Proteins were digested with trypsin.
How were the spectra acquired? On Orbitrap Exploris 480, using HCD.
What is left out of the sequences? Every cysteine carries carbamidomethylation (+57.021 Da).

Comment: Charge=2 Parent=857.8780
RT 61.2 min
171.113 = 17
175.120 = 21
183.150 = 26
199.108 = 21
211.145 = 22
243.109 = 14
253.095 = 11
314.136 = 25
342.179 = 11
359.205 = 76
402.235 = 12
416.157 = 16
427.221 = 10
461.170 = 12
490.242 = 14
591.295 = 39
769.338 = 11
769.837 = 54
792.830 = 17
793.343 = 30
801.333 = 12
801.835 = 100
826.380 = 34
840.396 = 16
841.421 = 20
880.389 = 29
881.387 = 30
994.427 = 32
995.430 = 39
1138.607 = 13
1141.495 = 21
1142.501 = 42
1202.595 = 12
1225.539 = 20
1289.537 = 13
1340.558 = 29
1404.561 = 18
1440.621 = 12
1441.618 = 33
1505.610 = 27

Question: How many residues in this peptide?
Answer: It contains 15 residues.

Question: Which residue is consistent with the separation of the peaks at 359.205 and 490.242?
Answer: The gap is 131.037, which matches methionine (M), residue mass 131.040.

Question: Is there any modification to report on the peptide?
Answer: Yes - oxidation on M5.

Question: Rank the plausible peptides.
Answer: IPTDM(+15.99)FNSSDTMPSR
Probability: 0.99

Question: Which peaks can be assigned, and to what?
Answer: 175.12 (y(1)), 359.21 (y(3)), 490.24 (y(4)), 591.30 (y(5)), 793.34 (y(7)), 880.39 (y(8)), 994.43 (y(9)), 1141.50 (y(10)), 801.33 (y(14)(2+)), 211.15 (b(2)), 427.22 (b(4)), 342.18 (y(3)-NH3), 769.34 (y(14)-CH4SO(2+)), 792.83 (y(14)-NH3(2+)), 183.15 (a(2)), 314.14 (int. PTD), 461.17 (int. PTDM(+15.99)), 881.39 (y(8) isotope), 995.43 (y(9) isotope)

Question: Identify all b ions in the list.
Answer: b2 and b4.